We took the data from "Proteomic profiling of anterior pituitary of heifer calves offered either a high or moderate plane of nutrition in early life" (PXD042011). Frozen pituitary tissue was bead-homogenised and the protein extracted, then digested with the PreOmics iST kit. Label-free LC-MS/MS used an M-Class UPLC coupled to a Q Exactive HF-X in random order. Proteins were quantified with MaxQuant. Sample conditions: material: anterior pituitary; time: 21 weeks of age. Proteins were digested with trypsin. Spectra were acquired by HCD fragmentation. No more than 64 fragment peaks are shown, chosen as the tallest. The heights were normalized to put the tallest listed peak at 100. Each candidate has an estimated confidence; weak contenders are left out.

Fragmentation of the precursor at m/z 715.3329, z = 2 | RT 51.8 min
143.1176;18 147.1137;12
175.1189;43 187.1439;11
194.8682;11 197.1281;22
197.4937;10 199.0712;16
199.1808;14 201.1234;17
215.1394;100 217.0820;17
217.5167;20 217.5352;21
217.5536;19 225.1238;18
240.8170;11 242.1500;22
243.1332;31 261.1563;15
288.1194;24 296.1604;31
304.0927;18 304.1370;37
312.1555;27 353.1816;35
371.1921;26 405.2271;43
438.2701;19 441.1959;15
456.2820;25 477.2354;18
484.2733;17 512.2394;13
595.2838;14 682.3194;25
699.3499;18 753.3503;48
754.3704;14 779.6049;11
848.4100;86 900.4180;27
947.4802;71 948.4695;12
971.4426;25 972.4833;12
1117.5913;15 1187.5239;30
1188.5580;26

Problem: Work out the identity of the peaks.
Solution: 175.1189: y1 +R, 595.2838: y5, 682.3194: y6 +S, 753.3503: y7 +A, 900.4180: y8 +F, 971.4426: y9 +A, 1187.5239: y11 +SE, 243.1332: b2 +EI, 477.2354: y9-H2O++, 225.1238: b2-H2O, 312.1555: b3-H2O, 441.1959: b4-H2O, 512.2394: b5-H2O, 215.1394: a2, 288.1194: internal SEA

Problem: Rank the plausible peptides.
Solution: EISEAFASTGFDR, confident

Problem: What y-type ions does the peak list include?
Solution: y1, y5, y6, y7, y8, y9 and y11.

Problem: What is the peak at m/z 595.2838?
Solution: The peak at m/z 595.2838 is the ion y5, which here means the last 5 residues (TGFDR), charge 1+.

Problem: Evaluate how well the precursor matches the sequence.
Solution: Theoretical m/z 715.3333; mass error -0.6 ppm.

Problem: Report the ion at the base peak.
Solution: m/z 215.1394 corresponds to a2, i.e. the first 2 residues (EI), charge 1+, minus CO.